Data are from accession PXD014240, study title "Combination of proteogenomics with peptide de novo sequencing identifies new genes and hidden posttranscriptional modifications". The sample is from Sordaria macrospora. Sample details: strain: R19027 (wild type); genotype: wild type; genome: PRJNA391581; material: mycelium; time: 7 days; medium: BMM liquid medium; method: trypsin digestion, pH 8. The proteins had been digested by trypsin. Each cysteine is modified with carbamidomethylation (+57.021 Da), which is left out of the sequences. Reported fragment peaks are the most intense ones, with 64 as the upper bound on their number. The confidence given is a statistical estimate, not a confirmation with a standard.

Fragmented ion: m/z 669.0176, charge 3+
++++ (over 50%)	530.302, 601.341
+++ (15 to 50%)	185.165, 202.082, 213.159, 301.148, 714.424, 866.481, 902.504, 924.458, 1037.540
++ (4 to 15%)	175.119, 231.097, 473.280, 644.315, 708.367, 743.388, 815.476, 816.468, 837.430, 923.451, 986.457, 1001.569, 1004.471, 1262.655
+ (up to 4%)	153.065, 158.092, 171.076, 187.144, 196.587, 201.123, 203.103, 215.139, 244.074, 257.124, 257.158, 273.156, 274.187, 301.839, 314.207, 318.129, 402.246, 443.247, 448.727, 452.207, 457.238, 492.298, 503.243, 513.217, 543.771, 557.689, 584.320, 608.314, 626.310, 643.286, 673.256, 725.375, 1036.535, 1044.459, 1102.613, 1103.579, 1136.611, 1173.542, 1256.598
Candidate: LVTESGGVCTVSTLAGAQVR
Reliability: confident, 99%
Error: -0.0 ppm
Cleavages seen: 16 of 19
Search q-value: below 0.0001
From protein: tRNA-binding domain-containing protein (SMACR_01042, A0A8S8ZTN3)
Measured neutral mass: 2004.031 Da
Order not fixed by the main ion series: L1-V2, S5-G7
Explained peaks:
mz,ion
158.092,y1-17
175.119,y1
185.165,a2
187.144,int. TL-28
201.123,int. VT
203.103,int. TE-28
213.159,b2
215.139,int. TL
231.097,int. TE
257.124,int. GAQ
257.158,y2-17
274.187,y2
314.207,b3
318.129,int. TES
402.246,y3
443.247,b4
473.280,y4
530.302,y5
584.320,y6-17
601.341,y6
626.310,b7-18
644.315,b7
714.424,y7
725.375,b8-18
743.388,b8
815.476,y8
902.504,y9
986.457,b10-18
1001.569,y10
1004.471,b10
1102.613,y11
1262.655,y12
Probable second peptide in the scan: SNVLSQTDGLFR, charge 2, m/z 668.85; its peaks: b2 202.082, b3 301.148, y6 708.367, y8 923.451, y9 1036.535